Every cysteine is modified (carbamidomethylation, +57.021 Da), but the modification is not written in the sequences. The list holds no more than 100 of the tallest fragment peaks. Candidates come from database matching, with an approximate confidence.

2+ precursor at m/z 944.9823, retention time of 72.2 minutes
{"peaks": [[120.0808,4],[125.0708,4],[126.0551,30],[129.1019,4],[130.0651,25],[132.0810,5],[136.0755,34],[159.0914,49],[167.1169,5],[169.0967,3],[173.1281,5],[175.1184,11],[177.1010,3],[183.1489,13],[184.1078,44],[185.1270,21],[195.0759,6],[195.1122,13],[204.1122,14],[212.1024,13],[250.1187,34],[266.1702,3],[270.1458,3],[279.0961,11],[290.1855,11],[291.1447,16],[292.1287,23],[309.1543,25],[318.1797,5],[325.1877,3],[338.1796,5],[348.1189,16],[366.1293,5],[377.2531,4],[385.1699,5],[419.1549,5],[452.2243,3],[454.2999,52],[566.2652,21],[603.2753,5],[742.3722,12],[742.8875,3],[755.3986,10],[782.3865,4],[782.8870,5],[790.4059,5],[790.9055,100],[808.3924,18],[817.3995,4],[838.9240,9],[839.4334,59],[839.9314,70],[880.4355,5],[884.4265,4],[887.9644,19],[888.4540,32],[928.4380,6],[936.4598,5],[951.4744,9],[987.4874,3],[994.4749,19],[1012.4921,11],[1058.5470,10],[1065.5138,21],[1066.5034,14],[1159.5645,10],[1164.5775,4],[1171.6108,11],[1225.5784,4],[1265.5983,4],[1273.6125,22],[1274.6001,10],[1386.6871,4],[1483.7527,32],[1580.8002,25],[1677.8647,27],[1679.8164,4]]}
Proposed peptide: NPPPPINFQEWDGLVR(+10.01)
How sure: 0.99
Modifications: a heavy SILAC label on R16; Chemical formula: C81[13C]6H127N19[15N]4O24; Explained intensity: 59%; Bond coverage: 11 of 15; Source protein: Dimethyladenosine transferase (DIMT1, Q9UNQ2); Position in protein: 213-228; Observed mass: 1887.950 Da
Fragment ions:
  120.08 immonium F
  159.09 immonium W
  167.12 y1-H2O
  184.11 a2
  185.13 y1
  195.08 b2-NH3
  195.11 internal PP
  212.10 b2
  291.14 b3-H2O
  292.13 b3-NH3
  309.15 b3
  325.19 internal PIN
  454.30 y4
  742.37 y12 2+
  755.40 y6
  782.39 y13-NH3 2+
  782.89 y13-NH3 2+ iso1
  790.91 y13 2+
  839.43 y14 2+
  839.93 y14 2+ iso1
  887.96 y15 2+
  936.46 prec-NH3 2+
  987.49 b9-H2O
  1012.49 y8
  1159.56 y9
  1273.61 y10
  1386.69 y11
  1483.75 y12
  1580.80 y13
  1677.86 y14

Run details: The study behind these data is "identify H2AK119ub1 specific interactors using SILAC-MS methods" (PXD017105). organism=Homo sapiens. SILAC-labelled 293T nuclear extract; pull-down with biotinylated H2A or H2AK119ub1 mononucleosomes on streptavidin beads; light and heavy eluates combined, in-gel digested; nano-LC-MS/MS on Easy nLC 1000 with Q Exactive. The sample: strain: HEK293T; material: nuclear extract pull-down; extract: mononucleosome pull-down, in-gel digest; bait: H2AK119ub1 mononucleosome and unmodified H2A mononucleosome mixed. The protein sample was treated with trypsin for digestion. For these measurements the instrument was Q Exactive and fragmentation was done by HCD.